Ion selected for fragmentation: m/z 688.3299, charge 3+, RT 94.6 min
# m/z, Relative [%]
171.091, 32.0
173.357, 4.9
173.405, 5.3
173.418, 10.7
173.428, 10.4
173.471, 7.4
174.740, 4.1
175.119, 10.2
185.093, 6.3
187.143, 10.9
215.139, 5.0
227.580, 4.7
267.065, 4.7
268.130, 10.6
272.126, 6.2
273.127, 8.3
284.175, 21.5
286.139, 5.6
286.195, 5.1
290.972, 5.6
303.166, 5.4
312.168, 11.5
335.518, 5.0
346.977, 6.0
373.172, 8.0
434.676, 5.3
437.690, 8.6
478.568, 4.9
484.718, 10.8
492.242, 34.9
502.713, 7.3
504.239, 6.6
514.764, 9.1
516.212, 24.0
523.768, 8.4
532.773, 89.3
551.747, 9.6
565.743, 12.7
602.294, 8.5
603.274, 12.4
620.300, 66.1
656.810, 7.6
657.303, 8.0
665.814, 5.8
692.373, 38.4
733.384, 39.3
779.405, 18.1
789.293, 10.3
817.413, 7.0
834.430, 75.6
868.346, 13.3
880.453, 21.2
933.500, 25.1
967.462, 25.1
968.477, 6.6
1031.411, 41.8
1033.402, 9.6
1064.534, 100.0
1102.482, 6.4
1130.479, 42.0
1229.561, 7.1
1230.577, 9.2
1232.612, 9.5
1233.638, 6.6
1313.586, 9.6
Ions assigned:
- y1, 175.119
- y4, 492.242
- y5, 620.300
- y6, 733.384
- y7, 834.430
- y8, 933.500
- b6, 789.293
- b8, 1031.411
- b8(2+), 516.212
- b9, 1130.479
- b9(2+), 565.743
- b10, 1229.561
- y5-18, 602.294
- y5-17, 603.274
- y7-17, 817.413
- a9, 1102.482
Top hit: YPTEHC[Carboxymethyl]IEVVTLQSTER (0.99)
Formula: C88H139N23O32S
Error: +0.1 ppm
Share of listed intensity explained: 39%
Backbone bonds with an ion: 8 of 16

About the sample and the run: The specimen is from Mus musculus. Protease used: trypsin. MS/MS acquired on Orbitrap Fusion.